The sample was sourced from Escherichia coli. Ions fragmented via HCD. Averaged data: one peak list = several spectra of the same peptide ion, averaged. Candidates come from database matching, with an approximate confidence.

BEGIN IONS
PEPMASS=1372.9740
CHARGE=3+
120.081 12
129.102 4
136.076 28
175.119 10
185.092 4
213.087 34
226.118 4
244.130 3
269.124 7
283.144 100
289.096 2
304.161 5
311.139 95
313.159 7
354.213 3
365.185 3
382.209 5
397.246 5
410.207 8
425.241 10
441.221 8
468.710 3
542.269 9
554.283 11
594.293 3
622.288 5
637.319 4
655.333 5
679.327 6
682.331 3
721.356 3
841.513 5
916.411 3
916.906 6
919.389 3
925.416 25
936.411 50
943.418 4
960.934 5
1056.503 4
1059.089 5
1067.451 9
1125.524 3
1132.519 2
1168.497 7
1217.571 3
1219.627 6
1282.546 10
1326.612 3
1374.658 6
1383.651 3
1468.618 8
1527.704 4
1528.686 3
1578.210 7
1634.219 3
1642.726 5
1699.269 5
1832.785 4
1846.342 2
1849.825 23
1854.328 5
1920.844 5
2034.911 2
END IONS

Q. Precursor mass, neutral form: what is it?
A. 4115.900 Da, from (m/z − 1.00728) × 3.

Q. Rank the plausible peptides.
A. YFVPDVLETC[Carbamidomethyl]QLSMGLTELAPGNLWNTMPC[Carbamidomethyl]HTHER
ID confidence: 0.99

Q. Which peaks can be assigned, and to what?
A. 175.12 -> y1; 304.16 -> y2; 441.22 -> y3; 542.27 -> y4; 679.33 -> y5; 936.41 -> y7; 468.71 -> y7++; 1067.45 -> y8; 1168.50 -> y9; 1282.55 -> y10; 1468.62 -> y11; 1849.83 -> y15; 925.42 -> y15++; 1920.84 -> y16; 960.93 -> y16++; 1132.52 -> y19++; 1217.57 -> y21++; 1326.61 -> y23++; 311.14 -> b2; 410.21 -> b3; 622.29 -> b5; 721.36 -> b6; 919.39 -> y7-NH3; 1832.79 -> y15-NH3; 916.41 -> y15-H2O++; 916.91 -> y15-NH3++; 283.14 -> a2; 382.21 -> a3; 594.29 -> a5; 185.09 -> internal PD-CO; 213.09 -> internal PD; 226.12 -> internal APG; 269.12 -> internal PGN; 289.10 -> internal C[Carbamidomethyl]Q; 425.24 -> internal PDVL; 554.28 -> internal PDVLE; 655.33 -> internal PDVLET; 682.33 -> internal PGNLWN; 120.08 -> imm(F); 136.08 -> imm(Y)

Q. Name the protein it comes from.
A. 4-deoxy-L-threo-5-hexosulose-uronate ketol-isomerase (kduI, Q46938), residues 166 to 200.

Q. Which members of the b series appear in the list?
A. b2, b3, b5 and b6.